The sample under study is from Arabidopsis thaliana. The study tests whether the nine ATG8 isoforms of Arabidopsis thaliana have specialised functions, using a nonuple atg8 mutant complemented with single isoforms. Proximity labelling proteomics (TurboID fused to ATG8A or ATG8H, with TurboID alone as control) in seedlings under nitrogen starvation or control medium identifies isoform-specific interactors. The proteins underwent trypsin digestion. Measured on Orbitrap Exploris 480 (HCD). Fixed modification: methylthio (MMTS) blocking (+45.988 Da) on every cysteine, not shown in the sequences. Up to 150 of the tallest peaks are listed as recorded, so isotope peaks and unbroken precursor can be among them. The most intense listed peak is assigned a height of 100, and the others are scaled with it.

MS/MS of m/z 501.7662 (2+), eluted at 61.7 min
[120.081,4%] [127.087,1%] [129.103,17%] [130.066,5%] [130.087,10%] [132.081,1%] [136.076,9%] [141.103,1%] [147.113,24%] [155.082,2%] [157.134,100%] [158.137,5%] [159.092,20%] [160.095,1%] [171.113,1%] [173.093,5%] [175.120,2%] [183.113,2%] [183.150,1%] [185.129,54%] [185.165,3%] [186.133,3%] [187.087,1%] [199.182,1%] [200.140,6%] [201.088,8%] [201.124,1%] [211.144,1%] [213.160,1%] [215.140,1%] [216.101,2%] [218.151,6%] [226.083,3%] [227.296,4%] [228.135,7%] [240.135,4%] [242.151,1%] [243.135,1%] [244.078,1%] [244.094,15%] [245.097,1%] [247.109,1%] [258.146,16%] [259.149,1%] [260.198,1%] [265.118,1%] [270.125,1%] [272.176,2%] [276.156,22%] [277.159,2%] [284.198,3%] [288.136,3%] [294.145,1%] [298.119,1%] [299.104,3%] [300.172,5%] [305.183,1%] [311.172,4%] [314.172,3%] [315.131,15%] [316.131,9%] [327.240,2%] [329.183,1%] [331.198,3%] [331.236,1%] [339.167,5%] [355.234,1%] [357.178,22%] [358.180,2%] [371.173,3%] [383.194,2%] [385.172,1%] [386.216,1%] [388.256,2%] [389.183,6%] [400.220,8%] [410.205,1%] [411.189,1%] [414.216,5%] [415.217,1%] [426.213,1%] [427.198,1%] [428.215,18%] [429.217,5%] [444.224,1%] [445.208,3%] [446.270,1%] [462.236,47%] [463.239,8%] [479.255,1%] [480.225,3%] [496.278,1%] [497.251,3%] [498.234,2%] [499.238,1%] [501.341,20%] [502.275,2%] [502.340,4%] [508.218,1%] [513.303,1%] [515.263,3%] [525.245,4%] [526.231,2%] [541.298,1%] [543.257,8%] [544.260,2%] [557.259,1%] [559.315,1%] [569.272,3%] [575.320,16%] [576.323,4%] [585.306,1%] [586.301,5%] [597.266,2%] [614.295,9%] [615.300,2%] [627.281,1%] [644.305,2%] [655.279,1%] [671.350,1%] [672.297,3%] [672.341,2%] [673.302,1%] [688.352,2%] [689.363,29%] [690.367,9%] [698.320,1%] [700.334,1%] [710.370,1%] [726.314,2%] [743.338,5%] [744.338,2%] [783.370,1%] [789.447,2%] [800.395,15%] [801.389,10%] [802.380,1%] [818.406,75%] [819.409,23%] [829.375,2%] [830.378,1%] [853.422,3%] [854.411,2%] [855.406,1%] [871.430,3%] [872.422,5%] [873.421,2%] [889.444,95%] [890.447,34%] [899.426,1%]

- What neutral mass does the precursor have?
  In daltons, 1001.518, from (m/z − 1.00728) × 2.

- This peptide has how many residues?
  It contains 8 residues.

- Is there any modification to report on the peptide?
  No, nothing to report.

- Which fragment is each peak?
  129.103,y_1-H2O+
130.087,y_1-NH3+
147.113,y_1+
157.134,a_2+
158.137,a_2+ isotope
159.092,imm W
160.095,imm W isotope
173.093,int(AE-CO)
185.129,b_2+
186.133,b_2+ isotope
200.140,int(NL-CO)
201.088,int(AE)
226.083,int(EN-H2O)
228.135,int(NL)
244.094,int(EN)
245.097,int(EN) isotope
258.146,y_2-H2O+
259.149,y_2-H2O+ isotope
272.176,int(LW-CO)
276.156,y_2+
277.159,y_2+ isotope
288.136,int(WE-CO)
298.119,int(WE-H2O)
300.172,int(LW)
314.172,b_3+
315.131,int(AEN)
316.131,int(WE)
339.167,int(ENL-H2O)
357.178,int(ENL)
358.180,int(ENL) isotope
400.220,a_4+
410.205,b_4-H2O+
411.189,b_4-NH3+
414.216,int(NLW)
415.217,int(NLW) isotope
428.215,b_4+
429.217,int(LWE)
444.224,y_3-H2O+
445.208,y_3-NH3+
462.236,y_3+
463.239,y_3+ isotope
513.303,a_5+
541.298,b_5+
543.257,int(ENLW)
544.260,int(ENLW) isotope
575.320,y_4+
576.323,y_4+ isotope
671.350,y_5-H2O+
672.341,y_5-NH3+
689.363,y_5+
690.367,y_5+ isotope
800.395,y_6-H2O+
818.406,y_6+
819.409,y_6+ isotope
871.430,y_7-H2O+
872.422,y_7-NH3+
873.421,y_7-NH3+ isotope
889.444,y_7+
890.447,y_7+ isotope

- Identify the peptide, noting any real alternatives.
  LAENLWEK (0.99)

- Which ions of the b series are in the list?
  b2, b3, b4 and b5.

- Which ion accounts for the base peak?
  mz=157.134; ion=a_2+; description=the first 2 residues (LA), charge 1+, minus CO

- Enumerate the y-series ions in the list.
  y1, y2, y3, y4, y5, y6 and y7.